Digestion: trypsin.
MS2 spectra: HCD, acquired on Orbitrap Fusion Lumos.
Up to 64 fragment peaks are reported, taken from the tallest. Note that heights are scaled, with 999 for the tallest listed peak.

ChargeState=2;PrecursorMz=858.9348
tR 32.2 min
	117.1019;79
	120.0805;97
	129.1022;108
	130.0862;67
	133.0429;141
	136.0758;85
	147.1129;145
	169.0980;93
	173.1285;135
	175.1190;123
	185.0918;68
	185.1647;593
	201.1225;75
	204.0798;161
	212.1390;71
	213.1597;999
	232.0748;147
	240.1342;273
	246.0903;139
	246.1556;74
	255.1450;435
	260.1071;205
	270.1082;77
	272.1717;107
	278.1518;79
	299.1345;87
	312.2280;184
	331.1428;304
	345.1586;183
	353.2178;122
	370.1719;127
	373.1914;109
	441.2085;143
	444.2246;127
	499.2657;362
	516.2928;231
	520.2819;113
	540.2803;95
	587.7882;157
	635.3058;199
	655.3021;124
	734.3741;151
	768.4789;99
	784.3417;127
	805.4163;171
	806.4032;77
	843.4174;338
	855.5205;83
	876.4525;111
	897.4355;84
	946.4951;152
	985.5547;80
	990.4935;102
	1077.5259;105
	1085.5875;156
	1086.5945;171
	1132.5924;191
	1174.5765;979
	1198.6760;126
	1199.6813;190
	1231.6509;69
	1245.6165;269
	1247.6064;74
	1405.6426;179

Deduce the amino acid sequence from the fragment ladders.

From precursor m/z 858.9348 and charge 2+, the neutral mass comes to 1715.855 Da.

y ions read from the C-terminal end; the starting point is water plus a proton (19.018):
y1 147.1129: +128.0951 = K
y2 278.1518: +131.0389 = M
y4 520.2819: +242.1301 = a gap that could be E + L/I, or K + N
y5 635.3058: +115.0239 = D
y6 734.3741: +99.0683 = V
y7 805.4163: +71.0422 = A
y8 876.4525: +71.0362 = A
y9 990.4935: +114.0410 = N
y10 1077.5259: +87.0324 = S
y11 1174.5765: +97.0506 = P
y12 1245.6165: +71.0400 = A
y13 1405.6426: +160.0261 = C(+57.02)
Step from the last y ion to MH+: 311.22 = an open gap

From a start of one proton (1.007), the b ions read from the N-terminal end:
b2 213.1597: +212.1524 = a gap that could be L/I + V
b3 312.2280: +99.0683 = V

These steps get as far as <gap 212.1524>VC(+57.02)APSNAAVD<gap 242.1301>MK, leaving the gaps open.

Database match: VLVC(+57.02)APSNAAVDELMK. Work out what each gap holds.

212.1524: VL, 212.152 by calculation
242.1301: EL, 242.127 by calculation
Total: 1715.859 Da calculated, 1715.855 Da from the precursor.

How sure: 99%
Fragment ions:
- 129.1022: y1-H2O
- 130.0862: y1-NH3
- 133.0429: immonium C(cam)
- 147.1129: y1
- 169.0980: AP internal
- 185.0918: PS internal
- 185.1647: a2
- 204.0798: C(+57.02)A-CO internal
- 213.1597: b2
- 232.0748: C(+57.02)A internal
- 260.1071: VC(+57.02) internal
- 278.1518: y2
- 299.1345: PSN internal
- 312.2280: b3
- 331.1428: VC(+57.02)A internal
- 370.1719: APSN internal
- 373.1914: LVC(+57.02) internal
- 441.2085: PSNAA internal
- 444.2246: LVC(+57.02)A internal
- 520.2819: y4
- 540.2803: PSNAAV internal
- 587.7882: y11^2
- 635.3058: y5
- 734.3741: y6
- 805.4163: y7
- 876.4525: y8
- 990.4935: y9
- 1077.5259: y10
- 1174.5765: y11
- 1245.6165: y12
- 1405.6426: y13